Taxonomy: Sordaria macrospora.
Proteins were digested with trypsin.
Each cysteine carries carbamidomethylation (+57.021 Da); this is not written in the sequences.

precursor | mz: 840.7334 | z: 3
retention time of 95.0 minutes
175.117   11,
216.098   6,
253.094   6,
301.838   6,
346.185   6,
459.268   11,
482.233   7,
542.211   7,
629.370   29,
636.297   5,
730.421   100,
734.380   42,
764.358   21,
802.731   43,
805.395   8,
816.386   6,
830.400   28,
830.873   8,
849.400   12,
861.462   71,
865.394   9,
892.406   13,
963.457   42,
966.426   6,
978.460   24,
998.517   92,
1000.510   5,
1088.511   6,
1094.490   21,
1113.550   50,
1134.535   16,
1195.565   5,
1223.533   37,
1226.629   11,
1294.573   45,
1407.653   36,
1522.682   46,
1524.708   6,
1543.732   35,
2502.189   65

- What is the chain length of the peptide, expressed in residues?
  Its length is 23 residues.

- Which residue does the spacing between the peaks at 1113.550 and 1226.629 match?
  Here the gap is 113.079, a match for leucine or isoleucine (L/I) with its residue mass of 113.084.

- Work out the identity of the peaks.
  175.117 -> y1, 346.185 -> y3, 459.268 -> y4, 629.370 -> y6, 730.421 -> y7, 861.462 -> y8, 998.517 -> y9, 1113.550 -> y10, 1226.629 -> y11, 892.406 -> b8, 963.457 -> b9, 482.233 -> b9(2+), 1094.490 -> b10, 1223.533 -> b11, 1294.573 -> b12, 1407.653 -> b13, 1522.682 -> b14, 966.426 -> b18-NH3(2+), 253.094 -> int DH

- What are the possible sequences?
  N(+0.98)GTDRFSLAMEAIDHMTGLLGNR
Estimated confidence: 0.85